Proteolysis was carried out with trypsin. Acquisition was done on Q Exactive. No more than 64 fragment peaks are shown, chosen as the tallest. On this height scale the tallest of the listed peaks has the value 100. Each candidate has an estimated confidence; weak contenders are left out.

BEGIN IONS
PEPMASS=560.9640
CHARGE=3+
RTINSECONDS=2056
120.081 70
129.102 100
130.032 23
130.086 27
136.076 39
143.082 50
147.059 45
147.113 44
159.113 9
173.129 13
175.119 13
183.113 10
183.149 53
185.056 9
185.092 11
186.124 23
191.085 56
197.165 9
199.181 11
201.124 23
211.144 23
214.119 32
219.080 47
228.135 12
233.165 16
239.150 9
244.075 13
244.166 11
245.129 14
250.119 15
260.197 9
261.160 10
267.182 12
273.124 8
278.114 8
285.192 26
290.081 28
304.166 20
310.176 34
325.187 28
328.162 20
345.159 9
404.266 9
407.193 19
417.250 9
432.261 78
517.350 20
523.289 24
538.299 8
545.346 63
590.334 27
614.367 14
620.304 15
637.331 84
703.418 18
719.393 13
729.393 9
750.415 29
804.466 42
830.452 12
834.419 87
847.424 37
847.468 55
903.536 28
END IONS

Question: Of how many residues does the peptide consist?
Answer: A total of 14 residues.

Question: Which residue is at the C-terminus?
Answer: Lysine, K.

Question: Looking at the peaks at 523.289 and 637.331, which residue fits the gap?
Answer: The difference is 114.042, which corresponds to asparagine (N), residue mass 114.043.

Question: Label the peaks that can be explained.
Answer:
147.113 y1 +K
310.176 y2 +Y
523.289 y4 +VN
637.331 y5 +N
750.415 y6 +L
847.468 y7 +P
186.124 b2 +KG
285.192 b3 +V
432.261 b4 +F
545.346 b5 +L
719.393 b6 +C(+71.04)
834.419 b7 +D
129.102 y1-H2O
130.086 y1-NH3
407.193 y3-NH3
620.304 y5-NH3
267.182 b3-H2O
404.266 a4
517.350 a5
183.149 int(PL-CO)
211.144 int(PL)
214.119 int(NV)
228.135 int(LN)
233.165 int(FL-CO)
250.119 int(NY-CO)
261.160 int(FL)
278.114 int(NY)
290.081 int(C(+71.04)D)
304.166 int(GVF)
325.187 int(PLN)
328.162 int(NVN)
417.250 int(GVFL)
538.299 int(PLNVN)
120.081 imm. F
136.076 imm. Y

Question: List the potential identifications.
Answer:
1. KGVFLC(+71.04)DPLNVNYK (90%)

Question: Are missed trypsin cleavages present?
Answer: 1 missed: after K1.